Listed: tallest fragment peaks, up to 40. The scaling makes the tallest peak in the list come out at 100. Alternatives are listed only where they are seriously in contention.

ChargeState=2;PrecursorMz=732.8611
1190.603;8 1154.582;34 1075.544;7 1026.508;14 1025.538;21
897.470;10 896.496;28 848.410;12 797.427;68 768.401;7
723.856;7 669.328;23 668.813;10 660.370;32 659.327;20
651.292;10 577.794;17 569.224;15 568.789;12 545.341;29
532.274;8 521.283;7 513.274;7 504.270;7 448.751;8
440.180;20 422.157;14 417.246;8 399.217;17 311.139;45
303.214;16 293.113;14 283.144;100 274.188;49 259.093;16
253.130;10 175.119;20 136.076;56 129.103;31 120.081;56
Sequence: FYEEVHDLERK (99%)
Modified residues: none; Elemental formula: C66H97N17O21; Explained intensity: 78%; Backbone bonds with an ion: 8 of 10; Neutral mass: 1463.708 Da; Order not fixed by the main ion series: L8-E9, R10-K11
Peak identities: 303.214: y2, 545.341: y4, 660.370: y5, 797.427: y6, 399.217: y6^2, 896.496: y7, 448.751: y7^2, 1025.538: y8, 513.274: y8^2, 1154.582: y9, 577.794: y9^2, 659.327: y10^2, 311.139: b2, 440.180: b3, 569.224: b4, 129.103: y1-18, 504.270: y8-18^2, 568.789: y9-18^2, 651.292: b10-17^2, 283.144: a2, 723.856: p-18^2, 259.093: internal EE, 293.113: internal YE, 422.157: internal YEE, 120.081: Imm-F, 136.076: Imm-Y

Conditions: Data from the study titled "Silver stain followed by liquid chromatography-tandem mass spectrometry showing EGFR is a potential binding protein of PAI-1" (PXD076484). Biological source: Homo sapiens. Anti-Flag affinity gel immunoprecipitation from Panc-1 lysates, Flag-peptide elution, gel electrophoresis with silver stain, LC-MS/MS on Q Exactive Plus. The sample: strain: Panc-1; material: pancreatic ductal adenocarcinoma cells; treatment: pull-down with bait Flag-PAI-1; extract: anti-Flag immunoprecipitate. The digesting enzyme was trypsin. Measured on Q Exactive Plus (HCD).